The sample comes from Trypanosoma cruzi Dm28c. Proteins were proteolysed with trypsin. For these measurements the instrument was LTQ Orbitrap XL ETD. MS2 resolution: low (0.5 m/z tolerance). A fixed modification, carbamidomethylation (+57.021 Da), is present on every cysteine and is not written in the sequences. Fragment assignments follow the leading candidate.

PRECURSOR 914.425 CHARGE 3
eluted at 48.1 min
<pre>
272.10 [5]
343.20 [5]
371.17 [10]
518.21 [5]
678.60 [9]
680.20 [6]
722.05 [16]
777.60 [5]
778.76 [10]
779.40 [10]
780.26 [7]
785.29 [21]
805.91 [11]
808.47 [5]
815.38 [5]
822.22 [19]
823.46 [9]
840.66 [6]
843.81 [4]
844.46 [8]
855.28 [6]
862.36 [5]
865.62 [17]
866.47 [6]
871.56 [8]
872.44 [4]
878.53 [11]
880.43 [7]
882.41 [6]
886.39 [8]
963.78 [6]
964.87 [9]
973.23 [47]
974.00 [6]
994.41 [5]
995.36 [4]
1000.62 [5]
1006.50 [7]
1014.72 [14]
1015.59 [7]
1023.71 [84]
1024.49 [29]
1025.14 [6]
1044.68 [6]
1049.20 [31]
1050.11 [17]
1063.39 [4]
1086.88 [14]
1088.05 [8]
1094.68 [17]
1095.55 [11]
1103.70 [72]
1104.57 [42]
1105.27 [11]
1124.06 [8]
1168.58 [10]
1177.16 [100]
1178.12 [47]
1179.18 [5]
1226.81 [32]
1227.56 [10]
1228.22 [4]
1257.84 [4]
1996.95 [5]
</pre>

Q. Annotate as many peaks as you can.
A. [(1177.16, "y22 2+"), (1023.71, "y20 2+"), (1103.70, "y21 2+"), (973.23, "y19 2+"), (1226.81, "y23 2+ or b23 2+"), (785.29, "y22 3+"), (822.22, "y16 2+"), (1094.68, "y21-H2O 2+"), (865.62, "y17 2+"), (722.05, "y14 2+"), (1014.72, "y20-H2O 2+"), (371.17, "b3-H2O"), (778.76, "y15 2+"), (779.40, "b6-H2O or y22-H2O 3+"), (678.60, "y13 2+"), (871.56, "y8"), (518.21, "b4-H2O"), (994.41, "b8-H2O"), (872.44, "y8 M+1")]

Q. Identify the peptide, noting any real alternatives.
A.
1) ECVFCTNTSSLSVGEQAAVTGRPDR 0.99

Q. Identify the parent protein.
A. Short chain 3-hydroxyacyl-CoA dehydrogenase (TCDM_04758, V5BPS0), residues 146 to 170.

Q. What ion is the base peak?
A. The ion observed at m/z 1177.16 is y22 2+. It represents the last 22 residues (FCTNTSSLSVGEQAAVTGRPDR), charge 2+.

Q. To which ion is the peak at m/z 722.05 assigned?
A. The ion y14 2+ gives the peak at m/z 722.05; it corresponds to the last 14 residues (SVGEQAAVTGRPDR), charge 2+.

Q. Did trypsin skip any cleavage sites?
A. The peptide contains none.